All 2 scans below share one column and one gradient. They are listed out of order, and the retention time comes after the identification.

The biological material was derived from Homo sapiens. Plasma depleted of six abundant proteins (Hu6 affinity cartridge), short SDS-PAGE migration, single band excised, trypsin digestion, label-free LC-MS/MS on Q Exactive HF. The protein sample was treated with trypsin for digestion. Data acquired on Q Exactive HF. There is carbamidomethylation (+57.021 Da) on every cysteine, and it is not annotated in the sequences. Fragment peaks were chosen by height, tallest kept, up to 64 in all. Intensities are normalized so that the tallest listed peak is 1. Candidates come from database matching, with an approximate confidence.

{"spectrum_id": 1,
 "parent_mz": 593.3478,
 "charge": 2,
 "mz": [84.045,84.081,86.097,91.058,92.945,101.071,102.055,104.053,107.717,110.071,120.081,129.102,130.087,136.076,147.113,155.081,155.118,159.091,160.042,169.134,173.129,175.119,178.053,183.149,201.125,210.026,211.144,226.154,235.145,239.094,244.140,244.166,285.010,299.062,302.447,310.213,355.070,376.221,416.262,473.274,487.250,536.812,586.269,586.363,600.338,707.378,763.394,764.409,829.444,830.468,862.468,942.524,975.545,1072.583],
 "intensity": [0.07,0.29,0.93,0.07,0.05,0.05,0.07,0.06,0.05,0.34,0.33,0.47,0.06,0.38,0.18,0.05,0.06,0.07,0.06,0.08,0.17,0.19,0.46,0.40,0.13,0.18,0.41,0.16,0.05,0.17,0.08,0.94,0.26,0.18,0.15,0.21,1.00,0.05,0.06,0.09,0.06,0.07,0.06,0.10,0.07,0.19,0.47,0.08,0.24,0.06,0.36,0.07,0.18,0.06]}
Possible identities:
1. IPLVYIQDPK - confident
Assignments: 84.05 is Q-NH3 immonium; 84.08 is K-NH3 immonium; 86.10 is L/I immonium; 101.07 is Q immonium; 129.10 is y1-H2O+; 130.09 is y1-NH3+; 136.08 is Y immonium; 147.11 is y1+; 183.15 is a2+; 211.14 is b2+; 226.15 is y2-H2O+; 244.17 is y2+; 310.21 is internal-PLV; 376.22 is internal-LVY; 473.27 is internal-PLVY; 487.25 is y4+; 536.81 is y9++; 586.36 is b5+; 600.34 is y5+; 763.39 is y6+; 862.47 is y7+; 942.52 is b8+; 975.55 is y8+; 1072.58 is y9+
RT: 60.7 min

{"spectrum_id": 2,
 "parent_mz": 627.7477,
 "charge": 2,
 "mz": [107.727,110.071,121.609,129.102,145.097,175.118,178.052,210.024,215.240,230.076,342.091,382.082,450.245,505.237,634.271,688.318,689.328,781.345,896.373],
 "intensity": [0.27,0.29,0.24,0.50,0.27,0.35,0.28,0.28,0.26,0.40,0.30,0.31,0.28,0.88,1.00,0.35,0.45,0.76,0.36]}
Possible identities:
1. DNEDFQ(+0.98)ESNR - fairly confident
2. DNEDFQESN(+0.98)R - doubtful
Assignments, taking the likeliest candidate: 175.12 is y1+; 230.08 is b2+; 342.09 is b3-NH3+; 505.24 is y4+; 634.27 is y5+; 781.35 is y6+; 896.37 is y7+
RT: 21.6 min